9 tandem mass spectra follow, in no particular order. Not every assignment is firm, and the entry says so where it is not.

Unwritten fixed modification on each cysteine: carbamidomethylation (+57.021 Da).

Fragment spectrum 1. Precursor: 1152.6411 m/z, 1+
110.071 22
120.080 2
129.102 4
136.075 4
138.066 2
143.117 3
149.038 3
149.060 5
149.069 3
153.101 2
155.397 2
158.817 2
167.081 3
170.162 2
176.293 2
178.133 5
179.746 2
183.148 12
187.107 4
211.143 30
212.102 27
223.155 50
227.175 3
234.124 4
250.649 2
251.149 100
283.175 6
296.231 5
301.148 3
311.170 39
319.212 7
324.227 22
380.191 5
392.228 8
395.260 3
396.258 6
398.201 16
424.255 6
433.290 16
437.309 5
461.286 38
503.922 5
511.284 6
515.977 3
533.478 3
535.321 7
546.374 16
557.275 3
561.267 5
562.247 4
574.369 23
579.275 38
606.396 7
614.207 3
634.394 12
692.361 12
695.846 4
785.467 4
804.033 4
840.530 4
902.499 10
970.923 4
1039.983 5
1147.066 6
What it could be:
1. HLPLLPNVSY (very likely)
PTMs: none | Chemical formula: C55H85N13O14 | Matched intensity: 79% | Neutral mass: 1151.634 Da
Interpreted peaks:
ion	m/z
y5	579.275
y6	692.361
y8	902.499
b2	251.149
b4	461.286
b5	574.369
b7	785.467
y5-H2O	561.267
y5-NH3	562.247
a2	223.155
a4	433.290
a5	546.374
internal LP-CO	183.148
internal VS	187.107
internal LP	211.143
internal PN	212.102
internal LL	227.175
internal NVS	301.148
internal PNV	311.170
internal LPL	324.227
internal PNVS	398.201
internal LPNV	424.255
internal LPLL	437.309
internal PLLPN	535.321
internal PLLPNV	634.394
immonium H	110.071
immonium Y	136.075

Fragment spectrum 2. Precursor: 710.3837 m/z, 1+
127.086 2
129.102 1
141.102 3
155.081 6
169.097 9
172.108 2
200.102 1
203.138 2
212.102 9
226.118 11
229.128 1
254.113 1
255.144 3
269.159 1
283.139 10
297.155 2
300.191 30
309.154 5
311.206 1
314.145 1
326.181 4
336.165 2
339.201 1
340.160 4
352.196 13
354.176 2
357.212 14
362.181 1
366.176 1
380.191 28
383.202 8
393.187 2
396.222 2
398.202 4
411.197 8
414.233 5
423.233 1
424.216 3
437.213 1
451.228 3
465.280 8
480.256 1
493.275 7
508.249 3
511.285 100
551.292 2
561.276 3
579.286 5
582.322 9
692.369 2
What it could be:
1. AGAPGGPAL (near certain)
PTMs: none | Chemical formula: C31H51N9O10 | Matched intensity: 83% | Neutral mass: 709.376 Da
Interpreted peaks:
ion	m/z
y2	203.138
y3	300.191
y4	357.212
y5	414.233
y6	511.285
y7	582.322
b3	200.102
b4	297.155
b5	354.176
b6	411.197
b7	508.249
b8	579.286
y4-H2O	339.201
b5-H2O	336.165
b6-H2O	393.187
b8-H2O	561.276
a3	172.108
a4	269.159
a5	326.181
a6	383.202
a7	480.256
a8	551.292
prec-H2O	692.369
internal PG-CO	127.086
internal AP-CO	141.102
internal PG	155.081
internal AP	169.097
internal PGG	212.102
internal GAP	226.118
internal GAPG	283.139
internal PGGP	309.154
internal PGGPA	380.191

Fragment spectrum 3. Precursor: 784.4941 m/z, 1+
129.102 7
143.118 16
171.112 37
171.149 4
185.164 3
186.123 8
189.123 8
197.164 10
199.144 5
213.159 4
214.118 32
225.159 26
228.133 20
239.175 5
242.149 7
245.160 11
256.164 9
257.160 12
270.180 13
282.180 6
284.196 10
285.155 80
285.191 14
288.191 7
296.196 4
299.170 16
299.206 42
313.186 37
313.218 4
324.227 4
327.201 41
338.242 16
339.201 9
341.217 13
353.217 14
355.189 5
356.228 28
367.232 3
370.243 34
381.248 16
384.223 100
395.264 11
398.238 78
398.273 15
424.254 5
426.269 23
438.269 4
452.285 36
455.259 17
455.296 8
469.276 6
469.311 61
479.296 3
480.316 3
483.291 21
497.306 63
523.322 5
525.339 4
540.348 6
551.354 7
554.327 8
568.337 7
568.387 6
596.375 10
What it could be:
1. AVIGGVVAV (likely)
2. IVGAGVVLG (long shot)
Neutral mass: 783.487 Da
Interpreted peaks, assuming the first:
ion	m/z
y2	189.123
y3	288.191
b2	171.112
b3	284.196
b4	341.217
b5	398.238
b6	497.306
b7	596.375
y3-H2O	270.180
b6-H2O	479.296
a2	143.118
a5	370.243
a6	469.311
internal GGV	214.118
internal IGG	228.133
internal GVV	256.164
internal GGVV	313.186
internal VIGG	327.201

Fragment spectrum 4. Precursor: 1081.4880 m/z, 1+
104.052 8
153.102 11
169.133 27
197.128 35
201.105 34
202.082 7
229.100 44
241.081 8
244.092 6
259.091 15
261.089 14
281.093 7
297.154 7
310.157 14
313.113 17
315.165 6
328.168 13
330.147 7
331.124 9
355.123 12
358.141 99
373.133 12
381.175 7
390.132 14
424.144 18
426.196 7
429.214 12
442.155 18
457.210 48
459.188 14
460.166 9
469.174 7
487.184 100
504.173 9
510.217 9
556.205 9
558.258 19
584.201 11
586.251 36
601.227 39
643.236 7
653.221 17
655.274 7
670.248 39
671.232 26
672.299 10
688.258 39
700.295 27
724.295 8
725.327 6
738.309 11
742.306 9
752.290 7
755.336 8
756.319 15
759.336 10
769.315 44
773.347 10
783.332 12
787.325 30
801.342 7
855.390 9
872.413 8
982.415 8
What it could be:
1. VPMEENSIY (near certain)
PTMs: none | Chemical formula: C47H72N10O17S | Matched intensity: 60% | Neutral mass: 1080.481 Da
Interpreted peaks:
ion	m/z
y8	982.415
b2	197.128
b3	328.168
b4	457.210
b5	586.251
b6	700.295
b7	787.325
b7-H2O	769.315
a2	169.133
a4	429.214
a5	558.258
a6	672.299
a7	759.336
internal NSI-H2O	297.154
internal ENS-H2O	313.113
internal NSI	315.165
internal ENS	331.124
internal EEN-H2O	355.123
internal PME	358.141
internal EEN	373.133
internal MEE	390.132
internal EENS	460.166
internal PMEE	487.184
internal MEEN	504.173
internal PMEEN	601.227
internal PMEENS	688.258
immonium M	104.052

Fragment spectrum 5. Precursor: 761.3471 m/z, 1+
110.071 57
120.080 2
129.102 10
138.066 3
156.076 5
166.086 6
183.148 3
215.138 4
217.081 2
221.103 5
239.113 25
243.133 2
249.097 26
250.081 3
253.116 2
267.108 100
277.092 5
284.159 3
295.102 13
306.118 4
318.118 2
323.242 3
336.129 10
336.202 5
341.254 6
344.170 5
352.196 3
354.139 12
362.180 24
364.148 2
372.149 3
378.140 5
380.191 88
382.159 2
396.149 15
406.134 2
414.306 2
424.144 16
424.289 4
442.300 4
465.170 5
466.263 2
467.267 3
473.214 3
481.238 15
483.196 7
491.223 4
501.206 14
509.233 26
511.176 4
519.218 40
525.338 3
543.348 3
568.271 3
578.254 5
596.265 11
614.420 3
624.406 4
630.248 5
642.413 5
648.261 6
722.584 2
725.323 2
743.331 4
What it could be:
1. APPGGESF (very likely)
PTMs: none | Chemical formula: C34H48N8O12 | Matched intensity: 29% | Neutral mass: 760.340 Da
Interpreted peaks:
ion	m/z
y1	166.086
y2	253.116
y3	382.159
b5	380.191
b6	509.233
b7	596.265
y3-H2O	364.148
b5-H2O	362.180
b6-H2O	491.223
b7-H2O	578.254
a5	352.196
a6	481.238
a7	568.271
prec-H2O	743.331
immonium F	120.080

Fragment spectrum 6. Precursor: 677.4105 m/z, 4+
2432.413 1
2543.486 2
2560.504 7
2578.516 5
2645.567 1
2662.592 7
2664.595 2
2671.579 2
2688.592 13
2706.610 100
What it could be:
1. LRVRGQHTKTTGRRGRTVGVSKKK (toss-up)
Neutral mass: 2705.613 Da
Interpreted peaks:
ion	m/z
b22	2432.413
b23	2560.504
b23-NH3	2543.486
prec	2706.610

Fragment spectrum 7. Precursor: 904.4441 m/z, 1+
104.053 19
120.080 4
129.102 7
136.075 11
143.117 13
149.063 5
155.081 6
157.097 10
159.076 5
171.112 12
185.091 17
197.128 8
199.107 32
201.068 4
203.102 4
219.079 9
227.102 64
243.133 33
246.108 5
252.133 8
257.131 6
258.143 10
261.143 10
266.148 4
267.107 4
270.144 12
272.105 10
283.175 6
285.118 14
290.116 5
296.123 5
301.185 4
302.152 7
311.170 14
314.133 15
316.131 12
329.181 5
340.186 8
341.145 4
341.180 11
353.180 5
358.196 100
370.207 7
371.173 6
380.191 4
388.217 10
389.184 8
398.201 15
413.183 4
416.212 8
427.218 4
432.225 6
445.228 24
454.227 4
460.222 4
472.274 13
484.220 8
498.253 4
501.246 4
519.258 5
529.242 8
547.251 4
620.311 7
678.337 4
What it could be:
1. GLMSASPEL (near certain)
PTMs: none | Chemical formula: C38H65N9O14S | Matched intensity: 44% | Neutral mass: 903.437 Da
Interpreted peaks:
ion	m/z
y2	261.143
y3	358.196
y4	445.228
b2	171.112
b3	302.152
b4	389.184
b5	460.222
b6	547.251
y2-H2O	243.133
y3-H2O	340.186
y4-H2O	427.218
y5-H2O	498.253
b4-H2O	371.173
b6-H2O	529.242
a2	143.117
a5	432.225
a6	519.258
internal SAS	246.108
internal MSA-H2O	272.105
internal MSA	290.116
internal SPE-H2O	296.123
internal SPE	314.133
immonium M	104.053

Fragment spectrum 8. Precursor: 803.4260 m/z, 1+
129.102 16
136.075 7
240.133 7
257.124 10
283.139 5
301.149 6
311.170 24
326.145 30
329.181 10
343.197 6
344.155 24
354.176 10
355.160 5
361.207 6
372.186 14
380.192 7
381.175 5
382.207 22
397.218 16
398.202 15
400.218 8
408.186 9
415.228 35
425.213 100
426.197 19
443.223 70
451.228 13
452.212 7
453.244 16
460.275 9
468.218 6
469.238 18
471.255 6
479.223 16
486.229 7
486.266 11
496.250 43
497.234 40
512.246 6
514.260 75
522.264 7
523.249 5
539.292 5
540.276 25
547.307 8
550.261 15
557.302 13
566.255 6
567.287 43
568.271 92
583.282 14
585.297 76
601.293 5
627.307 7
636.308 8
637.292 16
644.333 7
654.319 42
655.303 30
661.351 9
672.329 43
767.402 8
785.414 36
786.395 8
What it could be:
1. AANSVAASL (near certain)
PTMs: none | Chemical formula: C33H58N10O13 | Matched intensity: 72% | Neutral mass: 802.419 Da
Interpreted peaks:
ion	m/z
y4	361.207
y5	460.275
y6	547.307
y7	661.351
b3	257.124
b4	344.155
b5	443.223
b6	514.260
b7	585.297
b8	672.329
y4-H2O	343.197
b4-H2O	326.145
b5-H2O	425.213
b5-NH3	426.197
b6-H2O	496.250
b6-NH3	497.234
b7-H2O	567.287
b7-NH3	568.271
b8-H2O	654.319
b8-NH3	655.303
a5	415.228
a6	486.266
a7	557.302
a8	644.333
prec-H2O	785.414
prec-NH3	786.395
internal NSV-H2O	283.139
internal NSV	301.149
internal SVAA	329.181
internal ANSV	372.186

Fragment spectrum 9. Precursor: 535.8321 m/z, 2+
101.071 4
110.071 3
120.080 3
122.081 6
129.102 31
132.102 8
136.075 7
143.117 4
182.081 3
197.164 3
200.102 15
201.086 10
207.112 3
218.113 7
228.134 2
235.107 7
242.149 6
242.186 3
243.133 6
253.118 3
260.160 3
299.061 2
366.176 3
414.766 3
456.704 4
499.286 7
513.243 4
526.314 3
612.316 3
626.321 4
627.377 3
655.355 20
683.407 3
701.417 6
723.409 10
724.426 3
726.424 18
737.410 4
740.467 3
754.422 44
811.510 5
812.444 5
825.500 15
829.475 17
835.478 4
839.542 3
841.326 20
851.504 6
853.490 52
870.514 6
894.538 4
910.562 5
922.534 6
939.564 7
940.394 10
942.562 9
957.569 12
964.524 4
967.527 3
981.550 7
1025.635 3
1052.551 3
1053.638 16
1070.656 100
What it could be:
1. KIQEKLAQL (very likely)
PTMs: none | Chemical formula: C48H87N13O14 | Matched intensity: 33% | Neutral mass: 1069.650 Da
Interpreted peaks:
ion	m/z
y1	132.102
y2	260.160
y6	701.417
y7	829.475
y8	942.562
b2	242.186
b4	499.286
b5	627.377
b6	740.467
b7	811.510
b8	939.564
y2-H2O	242.149
y2-NH3	243.133
y6-H2O	683.407
y7-NH3	812.444
b8-NH3	922.534
prec	1070.656
immonium Q	101.071

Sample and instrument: Enzyme field: none; sample not digested. Which instrument? Orbitrap Fusion Lumos.